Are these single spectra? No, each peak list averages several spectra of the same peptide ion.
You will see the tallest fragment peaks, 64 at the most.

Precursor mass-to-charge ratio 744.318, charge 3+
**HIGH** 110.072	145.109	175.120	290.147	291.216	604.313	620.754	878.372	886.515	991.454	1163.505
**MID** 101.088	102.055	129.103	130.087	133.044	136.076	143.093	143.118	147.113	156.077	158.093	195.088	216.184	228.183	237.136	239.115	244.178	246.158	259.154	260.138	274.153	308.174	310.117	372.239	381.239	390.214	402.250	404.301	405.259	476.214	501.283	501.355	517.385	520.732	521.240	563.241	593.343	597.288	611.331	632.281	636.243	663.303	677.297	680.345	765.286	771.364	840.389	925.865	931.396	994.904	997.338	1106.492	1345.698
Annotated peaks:
ion	m/z
y1	175.120
y2	290.147
y4	476.214
y5	636.243
y6	765.286
y7	878.372
y8	991.454
y9	1106.492
y10	1163.505
y15^2	925.865
b1	244.178
b2	381.239
b4	611.331
b5	771.364
b6	931.396
b8^2	563.241
b9^2	620.754
b10^2	677.297
y1-NH3	158.093
a1	216.184
int HG	195.088
int HT	239.115
int HGD	310.117
Imm-E	102.055
Imm-H	110.072
Imm-C(cam)	133.044
cleaved tag	145.109
ID: [+144.1021]-VHTEC[+57.0215]C[+57.0215]HGDLLEC[+57.0215]ADDR - secure, 99%
Mods: an iTRAQ 4-plex tag on the N-terminus, carbamidomethylation on C5, carbamidomethylation on C6 and carbamidomethylation on C13
Matched intensity: 57%
Bond coverage: 14 of 16

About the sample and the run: Material from Plasmodium falciparum was analysed. Fragmentation technique: HCD.